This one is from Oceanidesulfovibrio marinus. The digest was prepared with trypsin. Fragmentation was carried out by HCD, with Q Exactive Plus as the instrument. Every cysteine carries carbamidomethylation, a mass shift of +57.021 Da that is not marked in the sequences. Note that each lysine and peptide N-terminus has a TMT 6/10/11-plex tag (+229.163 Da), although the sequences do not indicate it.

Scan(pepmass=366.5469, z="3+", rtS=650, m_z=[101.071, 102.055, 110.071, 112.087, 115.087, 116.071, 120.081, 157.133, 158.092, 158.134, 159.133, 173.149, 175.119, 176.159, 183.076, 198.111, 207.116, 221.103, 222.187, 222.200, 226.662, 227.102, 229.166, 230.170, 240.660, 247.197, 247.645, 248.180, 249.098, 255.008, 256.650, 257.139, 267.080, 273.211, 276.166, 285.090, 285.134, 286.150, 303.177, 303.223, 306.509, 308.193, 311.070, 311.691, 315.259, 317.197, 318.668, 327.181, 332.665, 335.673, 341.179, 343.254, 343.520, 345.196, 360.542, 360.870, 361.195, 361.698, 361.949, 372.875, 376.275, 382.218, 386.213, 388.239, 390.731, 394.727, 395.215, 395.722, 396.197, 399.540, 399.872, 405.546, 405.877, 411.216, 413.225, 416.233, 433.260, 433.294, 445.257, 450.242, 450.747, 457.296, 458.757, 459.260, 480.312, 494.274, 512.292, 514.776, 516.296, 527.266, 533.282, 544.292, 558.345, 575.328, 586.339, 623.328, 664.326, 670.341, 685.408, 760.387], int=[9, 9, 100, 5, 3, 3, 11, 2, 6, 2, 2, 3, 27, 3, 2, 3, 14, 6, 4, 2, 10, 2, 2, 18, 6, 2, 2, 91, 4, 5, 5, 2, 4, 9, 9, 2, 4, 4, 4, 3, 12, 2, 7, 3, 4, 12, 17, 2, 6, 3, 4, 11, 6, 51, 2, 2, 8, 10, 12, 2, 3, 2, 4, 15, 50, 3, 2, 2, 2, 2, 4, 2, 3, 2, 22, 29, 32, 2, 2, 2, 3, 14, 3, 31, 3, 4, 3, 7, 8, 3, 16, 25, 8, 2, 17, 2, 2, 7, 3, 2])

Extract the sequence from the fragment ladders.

For the precursor at m/z 366.5469 in charge state 3+, the neutral mass is 1096.619 Da.

y ladder as read from the C-terminus, with water plus a proton (19.018) as the base:
y1 175.119: +156.101 = R
y2 276.166: +101.047 = T
y3 413.225: +137.059 = H
y4 512.292: +99.067 = V
What remains between the final y ion and the whole peptide (MH+)? 585.33 = residues left unassigned

b ladder as read from the N-terminus, with a proton (1.007) as the base:
b1 343.254: +342.247 = L/I with the terminal +229.16
b2 457.296: +114.042 = N
b3 586.339: +129.043 = E
b4 685.408: +99.069 = V
Whole peptide (MH+, less water) minus the last b ion: 394.21 = residues left unassigned

INEVHTR, calculated mass 1096.619 Da, is the peptide that was matched. The masses do not tell L from I, so that choice is not read from the ladders.

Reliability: near certain
Peak assignments: y1 (175.119) | y2 (276.166) | y3 (413.225) | y3²⁺ (207.116) | y4 (512.292) | y4²⁺ (256.650) | b1 (343.254) | b2 (457.296) | b3 (586.339) | b4 (685.408) | y1-NH3 (158.092) | y3-H2O (395.215) | y3-NH3 (396.197) | y3-H2O²⁺ (198.111) | y4-H2O²⁺ (247.645) | y5-H2O (623.328) | a1 (315.259) | a3 (558.345) | p-H2O³⁺ (360.542) | p-NH3³⁺ (360.870) | Imm-E (102.055) | Imm-H (110.071) | Imm-R-NH3 (112.087) | whole tag (230.170)